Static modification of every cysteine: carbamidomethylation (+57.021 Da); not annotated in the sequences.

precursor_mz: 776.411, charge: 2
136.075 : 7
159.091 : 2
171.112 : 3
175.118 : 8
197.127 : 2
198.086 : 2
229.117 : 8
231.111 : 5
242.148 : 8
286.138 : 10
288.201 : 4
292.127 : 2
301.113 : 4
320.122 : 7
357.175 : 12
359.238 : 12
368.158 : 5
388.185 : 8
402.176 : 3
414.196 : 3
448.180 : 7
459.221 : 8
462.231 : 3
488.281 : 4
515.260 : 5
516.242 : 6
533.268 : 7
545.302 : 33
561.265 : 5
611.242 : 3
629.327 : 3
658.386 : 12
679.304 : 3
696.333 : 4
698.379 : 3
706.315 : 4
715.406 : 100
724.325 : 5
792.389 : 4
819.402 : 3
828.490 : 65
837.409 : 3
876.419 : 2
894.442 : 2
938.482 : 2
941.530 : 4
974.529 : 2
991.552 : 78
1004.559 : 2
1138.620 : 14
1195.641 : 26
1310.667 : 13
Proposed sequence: AGLDGFYLGLGEALR
Confidence: firm, 99%
Could also be: -
PTMs: none
Explained intensity: 85%
Bonds covered: 12 of 14
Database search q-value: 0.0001
Source protein: Decaprenylphosphoryl-2-keto-beta-D-erythro-pentose reductase (dprE2, A0R610)
Position in protein: 165-179
Organism: Mycolicibacterium smegmatis
Stretches of unproven order: A1-L3
Assigned peaks: 175.12 [y1+], 288.20 [y2+], 359.24 [y3+], 488.28 [y4+], 545.30 [y5+], 658.39 [y6+], 715.41 [y7+], 828.49 [y8+], 991.55 [y9+], 1138.62 [y10+], 1195.64 [y11+], 1310.67 [y12+], 242.15 [b3+], 357.18 [b4+], 414.20 [b5+], 561.27 [b6+], 724.33 [b7+], 837.41 [b8+], 698.38 [y7-NH3+], 974.53 [y9-NH3+], 706.32 [b7-H2O+], 819.40 [b8-H2O+], 876.42 [b9-H2O+], 533.27 [a6+], 696.33 [a7+], 171.11 [int(GL)], 229.12 [int(LD)], 286.14 [int(GLD)], 320.12 [int(DGF)], 368.16 [int(GFY)], 136.08 [imm Y]

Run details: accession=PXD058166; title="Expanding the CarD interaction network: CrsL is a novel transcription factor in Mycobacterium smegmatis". The sample comes from Mycolicibacterium smegmatis. Protease: trypsin. The mass spectrometer used was Orbitrap Fusion Lumos, with HCD as the fragmentation method.